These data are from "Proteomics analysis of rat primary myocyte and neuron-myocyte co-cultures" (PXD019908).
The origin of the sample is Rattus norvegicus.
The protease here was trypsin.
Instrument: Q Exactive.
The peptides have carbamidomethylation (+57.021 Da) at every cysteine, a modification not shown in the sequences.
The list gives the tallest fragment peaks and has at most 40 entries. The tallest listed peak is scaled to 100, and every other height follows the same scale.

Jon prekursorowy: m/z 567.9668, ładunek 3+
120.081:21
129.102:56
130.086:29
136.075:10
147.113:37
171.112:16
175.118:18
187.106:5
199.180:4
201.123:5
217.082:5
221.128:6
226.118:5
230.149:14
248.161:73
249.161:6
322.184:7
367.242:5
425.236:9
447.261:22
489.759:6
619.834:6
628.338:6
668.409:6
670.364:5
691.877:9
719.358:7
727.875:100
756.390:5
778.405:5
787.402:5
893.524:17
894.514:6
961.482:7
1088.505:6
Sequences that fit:
  IPRPNRDELFTDTK | 99%
Modifications: none | Calculated monoisotopic mass: 1700.8846 Da | Error: -3.5 ppm | Matched intensity: 73% | Bond coverage: 7 of 13 | Measured neutral mass: 1700.879 Da | Residues whose order the peaks leave open: I1-R3, P4-D7, L9-F10
What each peak is:
b12++ 727.875
y2 248.161
y1-H2O 129.102
y1 147.113
y1-NH3 130.086
imm. F 120.081
b3-H2O++ 175.118
y2-H2O 230.149
b7++ 425.236
b12-NH3++ 719.358
b8-NH3 961.482
b8++ 489.759
b10++ 619.834
b11++ 670.364
int(TD) 217.082
b13++ 778.405
b3 367.242